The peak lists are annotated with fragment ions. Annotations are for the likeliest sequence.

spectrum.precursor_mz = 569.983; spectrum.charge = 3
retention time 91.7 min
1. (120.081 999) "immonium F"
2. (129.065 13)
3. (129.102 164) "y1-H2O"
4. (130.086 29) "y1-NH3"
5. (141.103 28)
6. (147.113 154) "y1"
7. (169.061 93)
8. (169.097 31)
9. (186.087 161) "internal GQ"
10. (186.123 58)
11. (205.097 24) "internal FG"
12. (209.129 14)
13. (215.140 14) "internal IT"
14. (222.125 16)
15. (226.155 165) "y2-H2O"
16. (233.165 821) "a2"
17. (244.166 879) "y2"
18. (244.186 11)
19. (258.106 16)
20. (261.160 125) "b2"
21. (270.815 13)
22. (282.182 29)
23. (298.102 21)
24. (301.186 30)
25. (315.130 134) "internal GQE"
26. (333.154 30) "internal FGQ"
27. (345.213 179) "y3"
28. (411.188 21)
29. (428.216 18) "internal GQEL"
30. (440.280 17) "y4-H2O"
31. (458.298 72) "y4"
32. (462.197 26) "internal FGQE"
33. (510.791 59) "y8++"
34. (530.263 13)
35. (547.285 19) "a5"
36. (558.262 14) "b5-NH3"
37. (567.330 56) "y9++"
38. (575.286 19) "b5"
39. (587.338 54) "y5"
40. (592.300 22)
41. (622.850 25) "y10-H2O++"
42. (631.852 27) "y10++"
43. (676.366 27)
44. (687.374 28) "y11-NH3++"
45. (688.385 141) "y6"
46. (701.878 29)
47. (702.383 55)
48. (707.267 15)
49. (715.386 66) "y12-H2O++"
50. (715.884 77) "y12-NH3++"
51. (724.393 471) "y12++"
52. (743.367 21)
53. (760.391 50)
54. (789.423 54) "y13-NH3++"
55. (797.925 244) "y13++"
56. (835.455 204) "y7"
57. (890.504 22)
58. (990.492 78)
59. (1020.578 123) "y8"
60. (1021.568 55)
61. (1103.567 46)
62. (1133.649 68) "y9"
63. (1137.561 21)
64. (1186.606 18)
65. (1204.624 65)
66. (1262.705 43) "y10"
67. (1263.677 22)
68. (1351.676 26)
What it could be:
* LFGQELK[Carbamidomethyl]FTEITPK (confidence 0.90)
Chemical formula: C80H126N18O23
Cleavages seen: 12 of 13
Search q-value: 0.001
Organism: Nematostella vectensis
Observed mass: 1706.927 Da
Residues whose order the peaks leave open: G3-Q4

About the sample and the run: Sample: Nematostella vectensis. The proteins had been digested by trypsin. Peptides were fragmented with HCD and the spectra were recorded on Q Exactive.